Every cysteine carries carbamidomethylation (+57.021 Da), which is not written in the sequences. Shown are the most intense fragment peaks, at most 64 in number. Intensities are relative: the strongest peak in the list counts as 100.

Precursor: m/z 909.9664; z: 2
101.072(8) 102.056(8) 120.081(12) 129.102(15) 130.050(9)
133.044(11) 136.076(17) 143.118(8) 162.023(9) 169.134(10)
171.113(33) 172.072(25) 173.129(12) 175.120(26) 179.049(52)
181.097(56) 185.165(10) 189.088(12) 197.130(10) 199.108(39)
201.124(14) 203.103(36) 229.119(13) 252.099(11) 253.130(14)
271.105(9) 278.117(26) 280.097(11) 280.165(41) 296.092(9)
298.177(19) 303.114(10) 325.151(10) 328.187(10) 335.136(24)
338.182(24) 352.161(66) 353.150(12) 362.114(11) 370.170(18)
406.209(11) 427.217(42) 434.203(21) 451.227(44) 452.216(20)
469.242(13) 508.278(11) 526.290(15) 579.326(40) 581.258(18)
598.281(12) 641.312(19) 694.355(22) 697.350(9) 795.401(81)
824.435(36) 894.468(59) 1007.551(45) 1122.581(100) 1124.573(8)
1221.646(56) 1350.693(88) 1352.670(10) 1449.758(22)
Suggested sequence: GNPTVEVDLVTDQLYR [almost certain]
PTMs: none
Error: +1.3 ppm
Bond coverage: 12 of 15
Source protein: phosphopyruvate hydratase (AXG93_2839s1230, A0A176VEL9)
Protein's organism: Marchantia polymorpha
Residues whose order the peaks leave open: G1-N2, P3-T4, Q13-L14
Annotation: {"y1": 175.12, "y2": 338.18, "y4": 579.33, "y5": 694.36, "y6": 795.40, "y7": 894.47, "y8": 1007.55, "y9": 1122.58, "y10": 1221.65, "y11": 1350.69, "y12": 1449.76, "y14²⁺": 824.44, "b2": 172.07, "b4": 370.17, "b5": 469.24, "b6": 598.28, "b7": 697.35, "b3-NH3": 252.10, "b4-H2O": 352.16, "b4-NH3": 353.15, "b5-H2O": 451.23, "b5-NH3": 452.22, "b6-NH3": 581.26, "internal PT-CO": 171.11, "internal TV-CO": 173.13, "internal PT-H2O": 181.10, "internal PT": 199.11, "internal TV": 201.12, "internal VE": 229.12, "internal PTV-H2O": 280.17, "internal PTV": 298.18, "internal VEV": 328.19, "internal PTVE": 427.22, "internal PTVEV": 526.29, "internal PTVEVD": 641.31, "Q immonium": 101.07, "E immonium": 102.06, "Y immonium": 136.08}

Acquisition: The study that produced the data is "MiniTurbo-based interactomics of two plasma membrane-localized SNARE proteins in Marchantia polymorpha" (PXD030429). Material from Marchantia polymorpha was analysed. The peptides come from proteins digested with trypsin. Run on Q Exactive, fragmented with HCD.